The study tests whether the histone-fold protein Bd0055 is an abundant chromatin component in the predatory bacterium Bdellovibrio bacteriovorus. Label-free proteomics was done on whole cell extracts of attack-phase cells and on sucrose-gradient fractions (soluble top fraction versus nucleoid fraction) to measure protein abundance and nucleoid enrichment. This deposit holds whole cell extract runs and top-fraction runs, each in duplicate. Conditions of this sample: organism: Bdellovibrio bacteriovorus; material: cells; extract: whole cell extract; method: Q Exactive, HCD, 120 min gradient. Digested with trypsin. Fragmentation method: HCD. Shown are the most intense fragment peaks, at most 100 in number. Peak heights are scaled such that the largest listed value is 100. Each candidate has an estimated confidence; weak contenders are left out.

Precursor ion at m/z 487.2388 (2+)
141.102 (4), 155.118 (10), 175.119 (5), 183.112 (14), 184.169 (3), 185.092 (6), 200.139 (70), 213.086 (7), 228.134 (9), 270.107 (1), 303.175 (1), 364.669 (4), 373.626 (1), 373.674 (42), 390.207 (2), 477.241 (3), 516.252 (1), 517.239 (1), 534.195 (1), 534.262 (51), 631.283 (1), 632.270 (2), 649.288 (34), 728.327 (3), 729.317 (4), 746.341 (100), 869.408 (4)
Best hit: NLPDGSSQR (99%)
Mods: none
Chemical formula: C38H64N14O16
Precursor mass error: +0.6 ppm
Intensity explained: 90%
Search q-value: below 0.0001
Measured neutral mass: 972.463 Da
Peak labels: 746.341 = y7+, 200.139 = a2+, 534.262 = y5+, 373.674 = y7++, 649.288 = y6+, 228.134 = b2+, 213.086 = internal PD, 185.092 = internal PD-CO, 175.119 = y1+, 364.669 = y7-H2O++, 729.317 = y7-NH3+, 728.327 = y7-H2O+, 477.241 = y4+, 390.207 = y3+, 516.252 = y5-H2O+, 270.107 = internal PDG, 631.283 = y6-H2O+, 303.175 = y2+, 517.239 = y5-NH3+